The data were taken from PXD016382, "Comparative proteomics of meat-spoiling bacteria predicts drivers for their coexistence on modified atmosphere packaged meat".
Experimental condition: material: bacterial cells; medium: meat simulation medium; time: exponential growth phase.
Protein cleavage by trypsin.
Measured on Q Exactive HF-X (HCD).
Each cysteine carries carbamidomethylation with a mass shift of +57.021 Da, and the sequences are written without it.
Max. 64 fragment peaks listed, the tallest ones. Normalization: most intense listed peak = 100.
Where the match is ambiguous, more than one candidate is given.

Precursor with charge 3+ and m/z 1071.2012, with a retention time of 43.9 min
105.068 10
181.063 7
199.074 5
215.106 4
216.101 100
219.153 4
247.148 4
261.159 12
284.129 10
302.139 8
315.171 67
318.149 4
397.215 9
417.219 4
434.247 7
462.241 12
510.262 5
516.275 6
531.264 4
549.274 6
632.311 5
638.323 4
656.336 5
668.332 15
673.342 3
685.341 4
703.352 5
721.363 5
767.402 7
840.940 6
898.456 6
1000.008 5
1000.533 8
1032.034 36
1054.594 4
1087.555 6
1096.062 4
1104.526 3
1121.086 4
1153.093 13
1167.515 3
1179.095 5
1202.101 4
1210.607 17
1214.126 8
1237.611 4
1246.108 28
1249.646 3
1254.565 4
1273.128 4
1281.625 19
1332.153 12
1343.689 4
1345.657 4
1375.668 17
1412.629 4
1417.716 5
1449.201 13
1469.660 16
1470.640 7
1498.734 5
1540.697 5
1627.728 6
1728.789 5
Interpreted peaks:
261.16,y2+
1104.53,y10+
1345.66,y12+
673.34,y12++
840.94,y15++
898.46,y16++
1032.03,y19++
1096.06,y20++
1153.09,y21++
1210.61,y22++
1246.11,y23++
1281.63,y24++
1332.15,y25++
1375.67,y26++
1449.20,y27++
1498.73,y28++
216.10,b2+
315.17,b3+
462.24,b4+
549.27,b5+
721.36,b7+
215.11,y4-H2O++
1087.56,y20-NH3++
1121.09,y21-CH4SO++
1202.10,y22-NH3++
1214.13,y23-CH4SO++
1237.61,y23-NH3++
1249.65,y24-CH4SO++
1273.13,y24-NH3++
1343.69,y26-CH4SO++
199.07,b2-NH3+
531.26,b5-H2O+
632.31,b6-H2O+
703.35,b7-H2O+
434.25,a4+
219.15,int. VF-CO
247.15,int. VF
Peptide matches:
1. SQVFSTAADNQPAVDVHVLQGERPM[+15.9949]AADNK, probability 99%
Modified residues: oxidation on M25
Precursor error: +14.1 ppm
Matched intensity: 73%
Bond coverage: 15 of 29
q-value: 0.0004
Residues whose order the peaks leave open: S1-Q2, P12-V14, V16-V18, L19-Q20, G21-D28, N29-K30
Probable second peptide in the scan: DVSITSAGGTDENEVGTSFEK/2 at m/z 1072.00, with b3+ 302.14, y4+ 510.26, b5+ 516.28, y6+ 668.33, y7+ 767.40, y11+ 1254.57, y13+ 1412.63, y14+ 1469.66, y15+ 1540.70, y16+ 1627.73, y17+ 1728.79